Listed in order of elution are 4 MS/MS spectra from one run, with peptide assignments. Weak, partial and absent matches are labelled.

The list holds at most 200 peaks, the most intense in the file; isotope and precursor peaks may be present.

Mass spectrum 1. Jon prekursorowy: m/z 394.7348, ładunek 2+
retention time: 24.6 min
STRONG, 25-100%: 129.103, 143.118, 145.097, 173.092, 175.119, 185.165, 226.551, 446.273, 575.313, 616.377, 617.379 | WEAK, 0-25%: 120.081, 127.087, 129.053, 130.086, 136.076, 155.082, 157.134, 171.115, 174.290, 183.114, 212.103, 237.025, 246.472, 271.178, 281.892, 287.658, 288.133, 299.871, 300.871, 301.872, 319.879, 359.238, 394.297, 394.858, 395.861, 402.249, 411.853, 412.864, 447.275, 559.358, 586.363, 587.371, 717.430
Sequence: ATGISALR [0.98]
PTMs: none
Source protein: Eukaryotic translation initiation factor 5B (FOMPIDRAFT_1038351, S8DXM8)
Residues the ladder does not order: A6-L7
Peak annotations: int GI-CO (143.118) | a2 (145.097) | b2-H2O (155.082) | int GI (171.115) | b2 (173.092) | y1 (175.119) | b3-H2O (212.103) | y2-NH3 (271.178) | y3 (359.238) | y4 (446.273) | y4 13C (447.275) | y5 (559.358) | y6 (616.377) | y6 13C (617.379) | y7 (717.430)

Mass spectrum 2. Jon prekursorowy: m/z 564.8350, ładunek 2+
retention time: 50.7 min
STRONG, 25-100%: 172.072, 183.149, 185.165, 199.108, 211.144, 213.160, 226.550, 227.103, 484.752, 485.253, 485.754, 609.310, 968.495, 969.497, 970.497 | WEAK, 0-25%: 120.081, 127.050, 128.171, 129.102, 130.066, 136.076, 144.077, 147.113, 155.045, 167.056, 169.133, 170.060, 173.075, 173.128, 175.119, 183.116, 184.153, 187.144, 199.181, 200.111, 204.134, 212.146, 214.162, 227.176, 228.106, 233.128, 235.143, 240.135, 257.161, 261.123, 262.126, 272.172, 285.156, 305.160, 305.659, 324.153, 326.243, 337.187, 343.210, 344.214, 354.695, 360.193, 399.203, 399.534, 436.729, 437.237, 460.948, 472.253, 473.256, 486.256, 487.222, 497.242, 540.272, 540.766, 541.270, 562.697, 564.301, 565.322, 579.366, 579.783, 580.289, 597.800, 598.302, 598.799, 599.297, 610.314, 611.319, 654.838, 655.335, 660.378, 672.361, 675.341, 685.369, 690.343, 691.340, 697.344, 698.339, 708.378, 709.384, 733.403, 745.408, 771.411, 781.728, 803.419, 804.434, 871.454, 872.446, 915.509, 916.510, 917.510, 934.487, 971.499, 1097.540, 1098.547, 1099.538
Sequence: IVLLGDQSVGK [0.50]
Peak annotations: y1-H2O (129.102) | y1 (147.113) | a2 (185.165) | y2 (204.134) | b2 (213.160) | b2 13C (214.162) | b3 (326.243) | y7 (690.343) | y7 13C (691.340) | y8 (803.419) | y9 (916.510) | y9 13C (917.510)
Likely also present: GNLPLPEPYVHEAPR/3 at m/z 563.63, with b2 (172.072) | y1 (175.119) | y2 (272.172) | b3 (285.156) | y3 (343.210) | y4 (472.253) | y5 (609.310) | y6 (708.378) | y8 (968.495) | y9 (1097.540)

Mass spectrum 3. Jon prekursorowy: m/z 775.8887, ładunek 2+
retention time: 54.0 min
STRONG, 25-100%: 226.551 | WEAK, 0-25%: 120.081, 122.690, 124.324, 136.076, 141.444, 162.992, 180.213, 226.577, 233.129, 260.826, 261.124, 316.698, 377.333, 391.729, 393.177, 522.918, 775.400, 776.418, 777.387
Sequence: none found

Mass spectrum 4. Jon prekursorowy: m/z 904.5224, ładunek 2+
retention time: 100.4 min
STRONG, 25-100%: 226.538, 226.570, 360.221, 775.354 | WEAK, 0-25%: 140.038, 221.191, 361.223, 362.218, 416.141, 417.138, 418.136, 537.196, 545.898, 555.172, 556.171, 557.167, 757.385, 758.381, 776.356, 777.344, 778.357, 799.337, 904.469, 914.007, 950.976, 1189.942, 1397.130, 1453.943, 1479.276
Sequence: unknown

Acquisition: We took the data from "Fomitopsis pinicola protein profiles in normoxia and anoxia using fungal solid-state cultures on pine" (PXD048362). Sample from Fomitopsis pinicola. Enzyme: trypsin. What were the spectra measured on? Orbitrap Exploris 480.